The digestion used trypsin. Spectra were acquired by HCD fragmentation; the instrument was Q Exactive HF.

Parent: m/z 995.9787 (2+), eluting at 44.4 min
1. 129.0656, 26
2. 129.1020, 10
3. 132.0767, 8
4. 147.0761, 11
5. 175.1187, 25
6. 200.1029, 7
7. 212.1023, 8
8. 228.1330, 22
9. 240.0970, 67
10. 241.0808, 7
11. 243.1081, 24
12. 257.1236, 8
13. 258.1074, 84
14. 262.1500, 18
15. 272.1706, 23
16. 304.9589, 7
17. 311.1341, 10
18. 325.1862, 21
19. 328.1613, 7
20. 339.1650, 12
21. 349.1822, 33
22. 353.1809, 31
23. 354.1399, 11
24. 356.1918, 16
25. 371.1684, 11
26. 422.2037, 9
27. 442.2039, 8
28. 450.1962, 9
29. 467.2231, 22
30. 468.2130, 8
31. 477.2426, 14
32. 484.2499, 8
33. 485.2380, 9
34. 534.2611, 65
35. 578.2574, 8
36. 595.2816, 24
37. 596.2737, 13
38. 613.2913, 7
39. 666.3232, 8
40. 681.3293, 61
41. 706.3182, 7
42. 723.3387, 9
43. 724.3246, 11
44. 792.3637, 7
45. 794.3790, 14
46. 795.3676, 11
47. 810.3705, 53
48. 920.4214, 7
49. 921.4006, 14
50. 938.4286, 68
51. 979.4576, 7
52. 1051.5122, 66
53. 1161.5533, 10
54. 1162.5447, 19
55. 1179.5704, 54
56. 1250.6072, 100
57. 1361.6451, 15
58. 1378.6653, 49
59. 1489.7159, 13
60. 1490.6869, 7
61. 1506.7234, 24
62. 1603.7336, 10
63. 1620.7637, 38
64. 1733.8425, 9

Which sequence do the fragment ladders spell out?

With m/z 995.9787 and charge 2+, the precursor has a neutral mass of 1989.943 Da.

Reading the y ions from the C-terminus, with water plus a proton (19.018) as the start:
y1 175.1187: +156.1009 = R
y2 262.1500: +87.0313 = S
y3 349.1822: +87.0322 = S
y4 477.2426: +128.0604 = Q
y5 534.2611: +57.0185 = G
y6 681.3293: +147.0682 = F
y7 810.3705: +129.0412 = E
y8 938.4286: +128.0581 = Q
y9 1051.5122: +113.0836 = L/I
y10 1179.5704: +128.0582 = Q
y11 1250.6072: +71.0368 = A
y12 1378.6653: +128.0581 = Q
y13 1506.7234: +128.0581 = Q
y14 1620.7637: +114.0403 = N
y15 1733.8425: +113.0788 = L/I
Subtract the last y ion from the whole peptide (MH+): 257.11 = a gap consistent with A + W, or E + Q

The b series goes from the N-terminus, and its starting value is a proton (1.007):
b2 258.1074: +257.1001 = a gap consistent with A + W, or C(+57.02) + P, or E + Q
b4 485.2380: +227.1306 = a gap consistent with A + R, or L/I + N, or Q + V
b5 613.2913: +128.0533 = Q

Result: <257.1001>LNQQAQLQEFGQSSR, incomplete where a mass is shown. L = Leu or Ile.

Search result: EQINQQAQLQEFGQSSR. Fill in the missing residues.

257.1001 Da is EQ, whose residues add up to 257.101.
The whole peptide comes to 1989.950 Da, against 1989.943 measured.

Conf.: almost certain, 99%
What each peak is: 175.12: y(1), 200.10: internal QA, 228.13: internal IN, 240.10: b(2)-H2O, 241.08: b(2)-NH3, 243.11: internal NQ, 257.12: internal QQ, 258.11: b(2), 262.15: y(2), 328.16: internal QQA, 349.18: y(3), 353.18: b(3)-H2O, 356.19: internal QIN, 371.17: internal NQQ, 442.20: internal NQQA, 467.22: b(4)-H2O, 477.24: y(4), 484.25: internal QINQ, 485.24: b(4), 534.26: y(5), 595.28: b(5)-H2O, 613.29: b(5), 681.33: y(6), 723.34: b(6)-H2O, 724.32: b(6)-NH3, 792.36: y(7)-H2O, 794.38: b(7)-H2O, 795.37: b(7)-NH3, 810.37: y(7), 920.42: y(8)-H2O, 921.40: y(8)-NH3, 938.43: y(8), 1051.51: y(9), 1161.55: y(10)-H2O, 1162.54: y(10)-NH3, 1179.57: y(10), 1250.61: y(11), 1361.65: y(12)-NH3, 1378.67: y(12), 1506.72: y(13), 1603.73: y(14)-NH3, 1620.76: y(14), 1733.84: y(15)